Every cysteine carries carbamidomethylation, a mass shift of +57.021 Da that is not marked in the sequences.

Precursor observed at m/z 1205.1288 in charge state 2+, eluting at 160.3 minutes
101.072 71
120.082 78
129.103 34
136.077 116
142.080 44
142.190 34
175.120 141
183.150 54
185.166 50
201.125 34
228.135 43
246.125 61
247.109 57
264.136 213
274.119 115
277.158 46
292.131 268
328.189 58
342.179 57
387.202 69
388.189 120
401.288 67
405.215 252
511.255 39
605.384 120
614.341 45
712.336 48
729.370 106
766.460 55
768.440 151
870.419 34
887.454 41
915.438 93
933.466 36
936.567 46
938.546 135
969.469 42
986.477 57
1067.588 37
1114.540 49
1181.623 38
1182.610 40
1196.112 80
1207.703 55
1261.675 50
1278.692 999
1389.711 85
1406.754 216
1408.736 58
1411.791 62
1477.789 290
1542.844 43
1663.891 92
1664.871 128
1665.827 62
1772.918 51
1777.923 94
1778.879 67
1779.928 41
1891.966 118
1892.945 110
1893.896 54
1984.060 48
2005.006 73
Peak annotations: 101.07 (a1), 120.08 (imm(F)), 136.08 (imm(Y)), 175.12 (y1), 228.14 (internal-LN), 264.14 (a2), 274.12 (b2-H2O), 277.16 (internal-YI), 292.13 (b2), 342.18 (internal-LNN), 387.20 (b3-H2O), 388.19 (b3-NH3), 401.29 (y3), 405.22 (b3), 511.26 (internal-PNEGI), 605.38 (y5), 614.34 (b5-H2O), 729.37 (b6-NH3), 768.44 (y6), 915.44 (b7-NH3), 938.55 (y8), 986.48 (b8-NH3), 1067.59 (y9), 1114.54 (b9-NH3), 1181.62 (y10), 1196.11 (precursor-H2O++), 1261.68 (y11-NH3), 1278.69 (y11), 1389.71 (y12-NH3), 1406.75 (y12), 1477.79 (y13), 1663.89 (y14), 1777.92 (y15), 1891.97 (y16), 2005.01 (y17)
Candidate: QYILNNWAQPNEGIYGFLIR
Assignment confidence: confident
Also possible: none found
Molecular formula: C113H165N29O30 | Theoretical neutral mass: 2408.2277 Da | Precursor error: +6.4 ppm | Cleavages seen: 15 of 19 | Taxon: Candida albicans | Observed mass: 2408.243 Da | Order not shown by the fragments: Q1-Y2, G13-I14, G16-F17

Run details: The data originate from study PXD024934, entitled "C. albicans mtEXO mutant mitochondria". Sample source (organism): Candida albicans. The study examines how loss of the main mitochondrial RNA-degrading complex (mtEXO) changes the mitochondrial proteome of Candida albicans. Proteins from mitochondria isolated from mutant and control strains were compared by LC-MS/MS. Recorded for this sample: material: isolated mitochondria; extract: FASP trypsin digest. Digestion protease: trypsin. Instrument: LTQ Orbitrap Elite, HCD.